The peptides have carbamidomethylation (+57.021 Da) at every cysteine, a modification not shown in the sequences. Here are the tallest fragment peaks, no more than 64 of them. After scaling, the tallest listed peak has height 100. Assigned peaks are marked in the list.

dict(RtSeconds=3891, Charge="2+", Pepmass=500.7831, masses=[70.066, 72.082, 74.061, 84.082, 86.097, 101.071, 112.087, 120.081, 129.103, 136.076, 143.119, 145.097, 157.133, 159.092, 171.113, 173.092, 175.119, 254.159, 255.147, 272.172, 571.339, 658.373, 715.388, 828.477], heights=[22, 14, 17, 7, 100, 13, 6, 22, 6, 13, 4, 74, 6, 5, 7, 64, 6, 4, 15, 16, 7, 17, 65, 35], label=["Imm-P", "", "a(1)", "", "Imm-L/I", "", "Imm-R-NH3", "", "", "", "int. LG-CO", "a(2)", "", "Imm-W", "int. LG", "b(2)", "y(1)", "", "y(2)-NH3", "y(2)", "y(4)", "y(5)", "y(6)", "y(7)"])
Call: TALGSWIPR
Assignment confidence: firm
Modifications: none
Formula: C46H73N13O12
Monoisotopic mass: 999.5502 Da
Mass error: +1.5 ppm
Bond coverage: 6 of 8
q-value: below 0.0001
Measured neutral mass: 999.552 Da

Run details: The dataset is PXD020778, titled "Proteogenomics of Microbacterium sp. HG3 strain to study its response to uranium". organism=Microbacterium sp. Recorded for this sample: strain: HG3. Digestion of the proteins employed trypsin. These spectra were measured on Q Exactive HF.